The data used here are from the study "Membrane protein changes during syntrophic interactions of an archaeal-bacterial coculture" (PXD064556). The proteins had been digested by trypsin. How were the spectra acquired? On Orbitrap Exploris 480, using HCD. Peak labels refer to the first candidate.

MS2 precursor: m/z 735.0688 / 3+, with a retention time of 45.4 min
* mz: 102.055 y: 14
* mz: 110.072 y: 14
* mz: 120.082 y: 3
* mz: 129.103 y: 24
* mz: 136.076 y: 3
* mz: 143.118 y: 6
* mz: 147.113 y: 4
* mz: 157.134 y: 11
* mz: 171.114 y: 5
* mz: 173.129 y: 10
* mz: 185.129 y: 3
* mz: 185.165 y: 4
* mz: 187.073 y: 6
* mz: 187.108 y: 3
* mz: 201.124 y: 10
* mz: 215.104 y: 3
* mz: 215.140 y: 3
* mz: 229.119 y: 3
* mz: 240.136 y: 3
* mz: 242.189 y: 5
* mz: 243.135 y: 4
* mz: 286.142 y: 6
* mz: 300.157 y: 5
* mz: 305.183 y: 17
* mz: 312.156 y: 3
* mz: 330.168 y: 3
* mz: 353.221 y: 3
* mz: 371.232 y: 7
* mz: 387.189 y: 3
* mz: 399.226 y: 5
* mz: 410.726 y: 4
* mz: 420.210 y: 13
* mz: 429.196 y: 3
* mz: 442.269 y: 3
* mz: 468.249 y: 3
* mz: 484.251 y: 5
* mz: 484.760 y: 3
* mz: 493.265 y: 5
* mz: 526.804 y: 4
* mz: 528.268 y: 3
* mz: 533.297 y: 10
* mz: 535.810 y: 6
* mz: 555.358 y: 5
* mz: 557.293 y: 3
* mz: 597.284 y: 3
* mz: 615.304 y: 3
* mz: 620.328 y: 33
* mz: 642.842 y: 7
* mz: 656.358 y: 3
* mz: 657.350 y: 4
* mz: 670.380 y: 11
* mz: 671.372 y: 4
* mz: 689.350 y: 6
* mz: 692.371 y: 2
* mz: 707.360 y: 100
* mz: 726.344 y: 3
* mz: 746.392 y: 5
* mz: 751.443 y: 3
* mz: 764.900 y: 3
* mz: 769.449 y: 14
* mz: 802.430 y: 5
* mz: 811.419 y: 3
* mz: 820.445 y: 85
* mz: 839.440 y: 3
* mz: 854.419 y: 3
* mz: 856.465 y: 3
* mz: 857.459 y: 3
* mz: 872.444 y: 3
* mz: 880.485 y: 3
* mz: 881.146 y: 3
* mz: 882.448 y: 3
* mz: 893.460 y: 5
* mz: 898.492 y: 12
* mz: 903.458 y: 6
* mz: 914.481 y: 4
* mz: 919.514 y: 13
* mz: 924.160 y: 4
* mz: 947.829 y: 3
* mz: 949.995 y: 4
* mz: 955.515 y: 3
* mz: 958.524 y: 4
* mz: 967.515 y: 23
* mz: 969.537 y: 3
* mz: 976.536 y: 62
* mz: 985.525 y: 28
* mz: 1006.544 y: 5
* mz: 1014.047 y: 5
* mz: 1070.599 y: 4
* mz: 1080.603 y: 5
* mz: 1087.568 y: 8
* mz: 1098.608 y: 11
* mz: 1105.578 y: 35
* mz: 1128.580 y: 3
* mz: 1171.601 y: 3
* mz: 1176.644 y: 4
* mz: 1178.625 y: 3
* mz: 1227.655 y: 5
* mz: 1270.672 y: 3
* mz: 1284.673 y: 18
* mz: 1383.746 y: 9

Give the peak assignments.
147.113 → y1
305.183 → y3
420.210 → y4
533.297 → y5
620.328 → y6
707.360 → y7
820.445 → y8
410.726 → y8^2
919.514 → y9
976.536 → y10
1105.578 → y11
242.189 → b2
371.232 → b3
555.358 → b5
670.380 → b6
769.449 → b7
898.492 → b8
985.525 → b9
493.265 → b9^2
1098.608 → b10
1227.655 → b11
1284.673 → b12
642.842 → b12^2
1383.746 → b13
692.371 → b13^2
129.103 → y1-H2O
689.350 → y7-H2O
802.430 → y8-H2O
958.524 → y10-H2O
1087.568 → y11-H2O
353.221 → b3-H2O
751.443 → b7-H2O
880.485 → b8-H2O
967.515 → b9-H2O
1080.603 → b10-H2O
157.134 → LA-CO internal
173.129 → SI-CO internal
185.129 → LA internal
187.073 → AD internal
187.108 → DV-CO internal
201.124 → SI internal
215.104 → DV internal
215.140 → EL-CO internal
229.119 → VE internal
243.135 → EL internal
286.142 → ADV internal
312.156 → ESI-H2O internal
330.168 → ESI internal
387.189 → SIEG internal
399.226 → LADV internal
442.269 → KELA internal
102.055 → Imm-E

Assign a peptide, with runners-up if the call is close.
1. LKELADVESIEGVISSLDGTK - almost certain, 99%
Looks chimeric with: VAEATLTDIKAALDSGAHGIIFPMIETR, charge 4, m/z 735.90; its peaks: b2 171.114, b3 300.157, y6 746.392, y7 893.460, b9 914.481, y8 1006.544, y10 1176.644